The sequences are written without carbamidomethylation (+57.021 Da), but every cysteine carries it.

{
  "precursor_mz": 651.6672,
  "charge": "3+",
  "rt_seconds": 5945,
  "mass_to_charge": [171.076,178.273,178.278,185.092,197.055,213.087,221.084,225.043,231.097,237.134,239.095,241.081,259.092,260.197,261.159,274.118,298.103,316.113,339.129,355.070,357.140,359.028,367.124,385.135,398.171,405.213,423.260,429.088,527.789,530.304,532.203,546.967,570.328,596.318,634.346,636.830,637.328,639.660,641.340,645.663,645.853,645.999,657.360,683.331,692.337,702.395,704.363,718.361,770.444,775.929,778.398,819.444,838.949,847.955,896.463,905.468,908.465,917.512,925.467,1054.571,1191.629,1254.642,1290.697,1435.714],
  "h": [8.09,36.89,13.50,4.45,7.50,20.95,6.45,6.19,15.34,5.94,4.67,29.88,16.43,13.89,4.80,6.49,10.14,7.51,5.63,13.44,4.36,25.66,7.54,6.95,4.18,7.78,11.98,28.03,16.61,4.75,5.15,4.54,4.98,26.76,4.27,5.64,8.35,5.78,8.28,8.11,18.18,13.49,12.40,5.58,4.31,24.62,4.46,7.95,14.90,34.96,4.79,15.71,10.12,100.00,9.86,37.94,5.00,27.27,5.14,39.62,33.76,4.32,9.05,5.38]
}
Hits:
  [Acetyl]-TDGSFLVHHFLSFYLK	70%
  none of these	30%
Identified fragments: 231.097: a2 | 237.134: int. VH | 241.081: b2-H2O | 259.092: b2 | 260.197: y2 | 261.159: int. FL | 298.103: b3-H2O | 316.113: b3 | 385.135: b4-H2O | 398.171: int. SFY | 405.213: int. GSFL | 423.260: y3 | 527.789: y8²⁺ | 532.203: b5-H2O | 570.328: y4 | 596.318: y9²⁺ | 645.663: precursor-H2O³⁺ | 645.853: y10²⁺ | 645.999: precursor-NH3³⁺ | 657.360: y5 | 683.331: b12-H2O²⁺ | 692.337: b12²⁺ | 702.395: y11²⁺ | 770.444: y6 | 775.929: y12²⁺ | 819.444: y13²⁺ | 838.949: y14-H2O²⁺ | 847.955: y14²⁺ | 896.463: y15-H2O²⁺ | 905.468: y15²⁺ | 917.512: y7 | 1054.571: y8 | 1191.629: y9 | 1290.697: y10

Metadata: Digest: trypsin. Instrument = Orbitrap Fusion Lumos.